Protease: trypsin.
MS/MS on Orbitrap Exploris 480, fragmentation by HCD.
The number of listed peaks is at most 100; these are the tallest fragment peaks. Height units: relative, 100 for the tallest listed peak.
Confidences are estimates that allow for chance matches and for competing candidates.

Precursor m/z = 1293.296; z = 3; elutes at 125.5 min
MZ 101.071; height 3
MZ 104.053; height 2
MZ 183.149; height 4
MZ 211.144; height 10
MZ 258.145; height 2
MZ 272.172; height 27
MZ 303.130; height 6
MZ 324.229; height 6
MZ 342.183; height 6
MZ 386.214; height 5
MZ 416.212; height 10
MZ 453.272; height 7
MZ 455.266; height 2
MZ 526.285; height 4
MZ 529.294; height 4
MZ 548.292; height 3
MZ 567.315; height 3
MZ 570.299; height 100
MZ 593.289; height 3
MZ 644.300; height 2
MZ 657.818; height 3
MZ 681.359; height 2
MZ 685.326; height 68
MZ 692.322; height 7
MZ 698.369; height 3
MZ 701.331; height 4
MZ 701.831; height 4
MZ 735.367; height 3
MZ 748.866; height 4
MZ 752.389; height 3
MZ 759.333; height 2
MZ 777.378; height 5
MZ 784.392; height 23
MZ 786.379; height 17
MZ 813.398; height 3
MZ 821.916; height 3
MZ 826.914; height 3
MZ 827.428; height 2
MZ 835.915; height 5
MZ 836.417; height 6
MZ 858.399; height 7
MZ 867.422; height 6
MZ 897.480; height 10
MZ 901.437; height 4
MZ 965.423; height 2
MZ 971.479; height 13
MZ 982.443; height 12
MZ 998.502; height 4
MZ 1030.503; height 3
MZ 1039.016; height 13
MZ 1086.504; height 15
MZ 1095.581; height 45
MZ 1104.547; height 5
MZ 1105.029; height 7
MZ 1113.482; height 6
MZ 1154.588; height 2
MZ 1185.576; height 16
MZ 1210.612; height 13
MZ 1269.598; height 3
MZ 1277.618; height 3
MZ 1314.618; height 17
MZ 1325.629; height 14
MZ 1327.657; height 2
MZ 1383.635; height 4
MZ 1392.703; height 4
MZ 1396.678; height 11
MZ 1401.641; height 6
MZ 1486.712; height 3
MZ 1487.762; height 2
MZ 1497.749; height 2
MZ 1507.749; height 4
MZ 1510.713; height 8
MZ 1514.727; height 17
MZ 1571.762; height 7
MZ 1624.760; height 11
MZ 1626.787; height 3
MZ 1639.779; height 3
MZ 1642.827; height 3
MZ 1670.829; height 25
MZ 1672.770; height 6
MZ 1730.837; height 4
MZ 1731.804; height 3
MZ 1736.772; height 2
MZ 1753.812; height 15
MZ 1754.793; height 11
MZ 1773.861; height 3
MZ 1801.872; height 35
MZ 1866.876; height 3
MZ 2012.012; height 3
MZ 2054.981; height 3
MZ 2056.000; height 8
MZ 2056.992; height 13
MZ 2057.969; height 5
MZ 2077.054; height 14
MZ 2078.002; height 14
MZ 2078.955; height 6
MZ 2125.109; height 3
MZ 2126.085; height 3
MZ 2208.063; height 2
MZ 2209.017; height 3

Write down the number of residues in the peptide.
Residues: 36.

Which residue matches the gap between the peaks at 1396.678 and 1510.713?
The gap comes to 114.035. The residue that fits is asparagine (N), residue mass 114.043.

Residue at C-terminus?
Arginine [R].

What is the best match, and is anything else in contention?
{"TGDDVRDVLDVESLGVMPLIENNADDPTLVDPSNPR": "high, 99%"}

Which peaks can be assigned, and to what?
104.053 imm(M); 183.149 internal PL-CO; 211.144 internal PL; 258.145 internal SLG; 272.172 y2; 324.229 internal PLI; 342.183 internal MPL; 386.214 y3; 453.272 internal PLIE; 455.266 internal MPLI; 526.285 internal PTLVD; 548.292 y10++; 567.315 internal PLIEN; 570.299 y5; 593.289 b11++; 644.300 b6; 657.818 b12++; 681.359 internal PLIENN; 685.326 y6; 692.322 b13-H2O++; 701.331 b13++; 701.831 b13++ M+1; 748.866 b14-H2O++; 759.333 b7; 777.378 b15-H2O++; 784.392 y7; 786.379 b15++; 826.914 b16-H2O++; 835.915 b16++; 836.417 b16++ M+1; 858.399 b8; 897.480 y8; 901.437 b17++; 971.479 b9; 1030.503 y19-NH3++; 1039.016 y19++; 1086.504 b10; 1095.581 y10; 1104.547 y20++; 1185.576 b11; 1210.612 y11; 1314.618 b12; 1325.629 y12; 1383.635 b13-H2O; 1396.678 y13; 1401.641 b13; 1510.713 y14; 1514.727 b14; 1571.762 b15; 1624.760 y15; 1642.827 a16; 1670.829 b16; 1736.772 y16-NH3; 1753.812 y16; 1773.861 a17; 1801.872 b17; 1866.876 y17; 2012.012 b19; 2077.054 y19; 2125.109 b20; 2208.063 y20

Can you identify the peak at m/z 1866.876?
m/z 1866.876 is identified as y17, representing the last 17 residues (IENNADDPTLVDPSNPR), charge 1+.

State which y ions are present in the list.
y2, y3, y5, y6, y7, y8, y10, y11, y12, y13, y14, y15, y16, y17, y19 and y20.

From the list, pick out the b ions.
b6, b7, b8, b9, b10, b11, b12, b13, b14, b15, b16, b17, b19 and b20.